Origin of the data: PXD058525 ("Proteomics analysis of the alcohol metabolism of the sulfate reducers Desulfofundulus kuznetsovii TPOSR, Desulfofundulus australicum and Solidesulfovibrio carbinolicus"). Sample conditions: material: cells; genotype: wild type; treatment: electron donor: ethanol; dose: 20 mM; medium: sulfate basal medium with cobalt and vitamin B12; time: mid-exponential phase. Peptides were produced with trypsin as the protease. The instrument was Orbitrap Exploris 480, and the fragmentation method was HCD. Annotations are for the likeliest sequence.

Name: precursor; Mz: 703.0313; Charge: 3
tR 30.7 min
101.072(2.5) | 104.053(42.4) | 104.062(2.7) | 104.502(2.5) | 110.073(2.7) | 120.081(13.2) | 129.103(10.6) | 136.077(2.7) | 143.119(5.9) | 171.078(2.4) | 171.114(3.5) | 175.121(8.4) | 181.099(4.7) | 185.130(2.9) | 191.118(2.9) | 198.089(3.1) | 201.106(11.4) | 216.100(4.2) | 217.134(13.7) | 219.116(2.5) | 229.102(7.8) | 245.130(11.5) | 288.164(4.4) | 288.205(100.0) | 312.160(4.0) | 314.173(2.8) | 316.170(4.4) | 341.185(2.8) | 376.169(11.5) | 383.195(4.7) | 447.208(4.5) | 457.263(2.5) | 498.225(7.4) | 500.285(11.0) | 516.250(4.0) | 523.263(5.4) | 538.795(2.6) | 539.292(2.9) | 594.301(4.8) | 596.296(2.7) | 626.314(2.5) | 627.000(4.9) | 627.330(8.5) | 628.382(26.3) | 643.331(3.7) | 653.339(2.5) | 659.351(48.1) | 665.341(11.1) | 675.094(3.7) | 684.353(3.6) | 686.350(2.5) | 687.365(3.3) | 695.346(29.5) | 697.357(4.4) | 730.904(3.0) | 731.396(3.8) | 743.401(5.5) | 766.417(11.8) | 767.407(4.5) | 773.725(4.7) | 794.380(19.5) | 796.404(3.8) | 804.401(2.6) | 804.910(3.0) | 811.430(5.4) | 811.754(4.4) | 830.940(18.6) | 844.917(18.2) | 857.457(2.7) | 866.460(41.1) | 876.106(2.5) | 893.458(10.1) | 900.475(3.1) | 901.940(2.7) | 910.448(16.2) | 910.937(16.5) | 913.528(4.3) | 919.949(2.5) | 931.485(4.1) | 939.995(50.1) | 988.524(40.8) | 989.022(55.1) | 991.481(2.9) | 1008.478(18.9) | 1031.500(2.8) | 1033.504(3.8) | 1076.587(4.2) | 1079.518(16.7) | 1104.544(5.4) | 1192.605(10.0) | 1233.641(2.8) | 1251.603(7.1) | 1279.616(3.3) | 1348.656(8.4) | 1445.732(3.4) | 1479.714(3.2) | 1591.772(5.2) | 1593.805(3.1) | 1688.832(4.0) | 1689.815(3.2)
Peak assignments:
104.053 immonium M
120.081 immonium F
136.077 immonium Y
143.119 internal-GL-CO
171.114 internal-GL
175.121 y(1)
185.130 internal-AI
191.118 internal-FA-CO
201.106 a(2)
217.134 internal-PF-CO
219.116 internal-FA
229.102 b(2)
245.130 internal-PF
288.205 y(2)
314.173 internal-EAI
316.170 internal-PFA
341.185 internal-DKP
376.169 b(3)
447.208 b(4)
457.263 y(8)^2
500.285 y(4)
516.250 b(9)^2
538.795 y(9)^2
539.292 y(9)^2 13C
596.296 y(10)^2
627.000 y(16)^3
627.330 y(16)^3 13C
628.382 y(5)
659.351 y(17)^3
665.341 y(11)-H2O^2
697.357 prec-NH3^3
730.904 y(12)^2
743.401 y(6)
766.417 y(13)^2
804.401 b(14)^2
804.910 b(14)^2 13C
830.940 y(14)^2
857.457 y(15)-H2O^2
866.460 y(15)^2
901.940 b(16)-NH3^2
910.448 b(16)^2
913.528 y(8)
931.485 y(16)-NH3^2
939.995 y(16)^2
988.524 y(17)^2
989.022 y(17)^2 13C
1031.500 b(9)
1076.587 y(9)
1251.603 b(11)
1479.714 b(13)
Leading candidate: MPFAEAIRDYGLDKPDIR
Estimated confidence: firm
Next best: n/a
PTMs: none
Formula: C94H147N25O28S
Bond coverage: 15 of 17
Measured neutral mass: 2106.072 Da
Residues whose order the peaks leave open: I7-R8, P15-D16